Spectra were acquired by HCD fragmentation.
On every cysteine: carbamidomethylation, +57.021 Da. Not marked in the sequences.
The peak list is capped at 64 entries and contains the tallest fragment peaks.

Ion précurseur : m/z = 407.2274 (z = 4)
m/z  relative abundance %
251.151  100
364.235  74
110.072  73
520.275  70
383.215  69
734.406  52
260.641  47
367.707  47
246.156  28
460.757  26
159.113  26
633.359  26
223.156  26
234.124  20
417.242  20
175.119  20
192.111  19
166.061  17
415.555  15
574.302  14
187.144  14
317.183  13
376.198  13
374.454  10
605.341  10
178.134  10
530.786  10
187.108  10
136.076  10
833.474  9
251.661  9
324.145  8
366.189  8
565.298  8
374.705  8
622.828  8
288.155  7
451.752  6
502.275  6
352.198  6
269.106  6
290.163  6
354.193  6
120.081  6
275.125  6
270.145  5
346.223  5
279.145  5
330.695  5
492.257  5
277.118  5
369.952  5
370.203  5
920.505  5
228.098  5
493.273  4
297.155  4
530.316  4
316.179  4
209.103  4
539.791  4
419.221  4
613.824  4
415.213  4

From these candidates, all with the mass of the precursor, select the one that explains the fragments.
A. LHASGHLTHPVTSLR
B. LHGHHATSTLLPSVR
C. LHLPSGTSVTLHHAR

LHLPSGTSVTLHHAR (C). Matched b and y ions by option: 2 for A, 2 for B and 18 for C.

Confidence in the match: 99%
Interpreted peaks: y1+ at 175.119, y2+ at 246.156, y3+ at 383.215, y3++ at 192.111, y4+ at 520.275, y4++ at 260.641, y5+ at 633.359, y5++ at 317.183, y6+ at 734.406, y6++ at 367.707, y7+ at 833.474, y7++ at 417.242, y8+ at 920.505, y8++ at 460.757, y10++ at 539.791, b2+ at 251.151, b3+ at 364.235, b6+ at 605.341, y3-NH3+ at 366.189, y8-H2O++ at 451.752, y9-H2O++ at 502.275, y10-H2O++ at 530.786, y11-H2O++ at 574.302, y12-H2O++ at 622.828, b3-H2O+ at 346.223, a2+ at 223.156, internal SV-CO at 159.113, internal SV at 187.108, internal HA at 209.103, internal TSV-H2O at 270.145, internal HH at 275.125, internal TSV at 288.155, internal TLH at 352.198, Imm-H at 110.072